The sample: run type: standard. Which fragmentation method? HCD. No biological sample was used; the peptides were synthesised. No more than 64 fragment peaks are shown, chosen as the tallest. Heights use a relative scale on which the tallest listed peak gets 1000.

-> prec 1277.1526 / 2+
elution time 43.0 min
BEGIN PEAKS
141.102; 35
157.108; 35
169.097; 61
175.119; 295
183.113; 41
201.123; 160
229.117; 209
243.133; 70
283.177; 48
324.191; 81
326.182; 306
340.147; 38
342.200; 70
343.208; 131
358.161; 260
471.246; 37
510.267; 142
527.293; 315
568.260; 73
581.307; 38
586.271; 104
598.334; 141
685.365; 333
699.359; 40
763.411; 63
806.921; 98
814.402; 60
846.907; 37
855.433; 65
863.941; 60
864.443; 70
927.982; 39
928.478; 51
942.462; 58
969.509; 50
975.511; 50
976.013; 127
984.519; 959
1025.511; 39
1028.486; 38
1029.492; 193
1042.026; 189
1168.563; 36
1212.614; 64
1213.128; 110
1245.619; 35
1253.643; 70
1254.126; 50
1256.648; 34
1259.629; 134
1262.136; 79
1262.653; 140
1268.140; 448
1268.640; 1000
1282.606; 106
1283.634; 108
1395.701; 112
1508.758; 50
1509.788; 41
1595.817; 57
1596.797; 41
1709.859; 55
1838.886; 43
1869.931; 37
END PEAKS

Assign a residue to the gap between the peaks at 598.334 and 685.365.
The residue matching the gap of 87.031 is serine (S), residue mass 87.032.

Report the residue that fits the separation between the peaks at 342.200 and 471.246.
Delta = 129.046; match: glutamate (E) (residue mass 129.043).

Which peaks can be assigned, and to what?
{"175.119": "y1 +R", "343.208": "y3 +PA", "527.293": "y5 +PS", "598.334": "y6 +A", "685.365": "y7 +S", "814.402": "y8 +E", "942.462": "y9 +Q", "1029.492": "y10 +S", "763.411": "y14^2+", "806.921": "y15^2+ +S", "863.941": "y16^2+ +N", "927.982": "y17^2+ +Q", "984.519": "y18^2+ +I", "1042.026": "y19^2+ +D", "1212.614": "y22^2+ +VLE", "229.117": "b2 +EV", "342.200": "b3 +L", "471.246": "b4 +E", "586.271": "b5 +D", "699.359": "b6 +I", "1028.486": "b9 +QNS", "157.108": "y1-H2O", "326.182": "y3-NH3", "510.267": "y5-NH3", "581.307": "y6-NH3", "1168.563": "y11-NH3", "1282.606": "y12-NH3", "1395.701": "y13-NH3", "1508.758": "y14-NH3", "1595.817": "y15-NH3", "1709.859": "y16-NH3", "855.433": "y16-NH3^2+", "975.511": "y18-H2O^2+", "976.013": "y18-NH3^2+", "324.191": "b3-H2O", "568.260": "b5-H2O", "201.123": "a2", "1268.140": "prec-H2O^2+", "1268.640": "prec-NH3^2+", "141.102": "AP-CO internal", "169.097": "AP internal", "243.133": "LE internal", "340.147": "LED-H2O internal", "358.161": "LED internal", "864.443": "y16^2+ iso1", "928.478": "y17^2+ iso1"}

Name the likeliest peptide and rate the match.
EVLEDIQNSLLNRSQESAPSPAR
Chance of being right: 99%

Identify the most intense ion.
At m/z 1268.640: prec-NH3^2+, corresponding to the whole peptide after loss of ammonia.

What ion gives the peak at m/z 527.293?
Peak m/z 527.293 -> y5: the last 5 residues (PSPAR), charge 1+.